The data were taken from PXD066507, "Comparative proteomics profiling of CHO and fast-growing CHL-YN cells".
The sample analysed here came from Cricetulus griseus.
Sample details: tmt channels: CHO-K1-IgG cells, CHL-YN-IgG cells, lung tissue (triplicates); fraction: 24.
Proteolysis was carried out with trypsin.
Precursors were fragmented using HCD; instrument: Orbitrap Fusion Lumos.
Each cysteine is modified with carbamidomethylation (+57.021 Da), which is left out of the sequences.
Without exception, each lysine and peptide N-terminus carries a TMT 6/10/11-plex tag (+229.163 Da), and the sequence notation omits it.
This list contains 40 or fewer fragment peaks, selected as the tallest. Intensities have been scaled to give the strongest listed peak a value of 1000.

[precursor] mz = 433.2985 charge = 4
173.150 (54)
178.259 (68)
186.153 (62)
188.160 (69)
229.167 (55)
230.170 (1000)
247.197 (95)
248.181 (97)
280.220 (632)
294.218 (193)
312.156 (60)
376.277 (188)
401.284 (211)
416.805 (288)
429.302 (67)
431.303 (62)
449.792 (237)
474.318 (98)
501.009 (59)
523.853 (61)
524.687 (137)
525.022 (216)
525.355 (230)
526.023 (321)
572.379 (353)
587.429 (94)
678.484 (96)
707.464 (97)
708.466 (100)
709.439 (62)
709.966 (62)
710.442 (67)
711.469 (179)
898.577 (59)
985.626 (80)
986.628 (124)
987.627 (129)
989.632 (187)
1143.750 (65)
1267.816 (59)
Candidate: KPVDVKK
Reliability: 0.99
Next best: none in contention
Modifications: only the fixed ones; Mass error: +0.7 ppm; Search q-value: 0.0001; Residues the ladder does not order: V5-K6
Assigned peaks: 230.170 tag ion; 294.218 b1++; 312.156 int PVD; 376.277 y1; 416.805 y3++; 449.792 b4++; 474.318 y4++; 523.853 y5++; 572.379 y6++; 587.429 b1; 898.577 b4; 1143.750 y6